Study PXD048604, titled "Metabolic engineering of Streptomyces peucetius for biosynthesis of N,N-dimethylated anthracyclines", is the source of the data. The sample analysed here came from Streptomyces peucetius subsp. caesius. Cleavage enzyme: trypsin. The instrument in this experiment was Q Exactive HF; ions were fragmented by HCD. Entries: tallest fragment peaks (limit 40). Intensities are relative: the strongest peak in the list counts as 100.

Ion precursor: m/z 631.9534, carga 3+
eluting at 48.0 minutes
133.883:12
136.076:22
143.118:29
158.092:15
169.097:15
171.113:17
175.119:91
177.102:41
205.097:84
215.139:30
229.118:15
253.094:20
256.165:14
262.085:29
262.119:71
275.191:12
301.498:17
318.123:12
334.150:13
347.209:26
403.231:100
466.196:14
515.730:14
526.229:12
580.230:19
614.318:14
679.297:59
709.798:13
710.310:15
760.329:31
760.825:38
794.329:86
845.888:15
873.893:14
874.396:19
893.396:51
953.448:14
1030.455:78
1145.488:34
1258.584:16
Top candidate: FGGLTC(+57.02)LDHVDVNMC(+57.02)R
Estimated probability: 0.99
Formula: C78H124N24O25S3; Mass error: +2.7 ppm; Explained intensity: 76%; Backbone bonds with an ion: 14 of 15; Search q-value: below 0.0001; Stretches of unproven order: M14-C15
Annotation: 175.119: y1; 794.329: y6; 205.097: b2; 1030.455: y8; 262.119: b3; 679.297: y5; 893.396: y7; 177.102: a2; 760.825: y12++ 13C; 1145.488: y9; 760.329: y12++; 215.139: internal-LT; 143.118: internal-GL-CO; 262.085: internal-TC(+57.02); 253.094: internal-DH; 874.396: y15++ 13C; 580.230: y4; 171.113: internal-GL; 1258.584: y10; 229.118: internal-LD; 158.092: y1-NH3; 466.196: y3; 515.730: y8++; 873.893: y15++; 709.798: y11++; 318.123: y2-NH3